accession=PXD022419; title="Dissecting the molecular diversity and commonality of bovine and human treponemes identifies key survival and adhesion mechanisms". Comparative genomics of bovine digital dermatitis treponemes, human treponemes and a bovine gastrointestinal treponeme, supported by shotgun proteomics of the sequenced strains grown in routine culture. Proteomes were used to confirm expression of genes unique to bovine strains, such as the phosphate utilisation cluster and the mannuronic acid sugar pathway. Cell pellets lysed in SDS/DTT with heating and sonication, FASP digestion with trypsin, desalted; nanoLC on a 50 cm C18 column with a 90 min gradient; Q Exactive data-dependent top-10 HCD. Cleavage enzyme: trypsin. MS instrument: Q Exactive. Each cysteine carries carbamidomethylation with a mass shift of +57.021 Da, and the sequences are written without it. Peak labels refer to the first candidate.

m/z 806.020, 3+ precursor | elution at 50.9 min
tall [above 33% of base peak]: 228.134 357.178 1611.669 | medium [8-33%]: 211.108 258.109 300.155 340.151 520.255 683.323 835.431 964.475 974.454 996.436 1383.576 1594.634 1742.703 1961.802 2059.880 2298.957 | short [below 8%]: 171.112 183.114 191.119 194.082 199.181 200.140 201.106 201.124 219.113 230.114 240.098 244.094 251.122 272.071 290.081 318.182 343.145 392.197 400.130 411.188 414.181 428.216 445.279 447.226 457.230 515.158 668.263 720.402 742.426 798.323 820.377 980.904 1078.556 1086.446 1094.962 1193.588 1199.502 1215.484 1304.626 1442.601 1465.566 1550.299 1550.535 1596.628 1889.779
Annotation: 392.20 y3 +NMK, 520.26 y5 +GA, 683.32 y6 +Y, 820.38 y7 +H, 974.45 y9 +GP, 1383.58 y13, 1611.67 y15 +PM, 1742.70 y16 +M, 1889.78 y17 +F, 980.90 y18^2 +A, 2059.88 y19 +V, 1094.96 y20^2 +E, 228.13 b2 +VQ, 357.18 b3 +E, 1442.60 b13, 1594.63 y15-17, 1086.45 y20-17^2, 2298.96 y21-18, 211.11 b2-17, 340.15 b3-17, 200.14 a2, 171.11 VA internal, 191.12 AF-28 internal, 219.11 AF internal, 230.11 QE-28 internal, 240.10 QE-18 internal, 258.11 QE internal, 300.16 EVA internal, 318.18 VAF internal, 343.15 PMN internal, 414.18 PMNA internal, 428.22 QEVA internal, 447.23 EVAF internal
Proposed peptides:
1. VQEVAFMPMNASDGPHYGANMK with a sodium ion in place of a proton (+21.982 Da); the site is not settled, probability 0.90
From protein: 34 kDa membrane antigen (tpd, A0A0B7H054)
Measured neutral mass: 2415.038 Da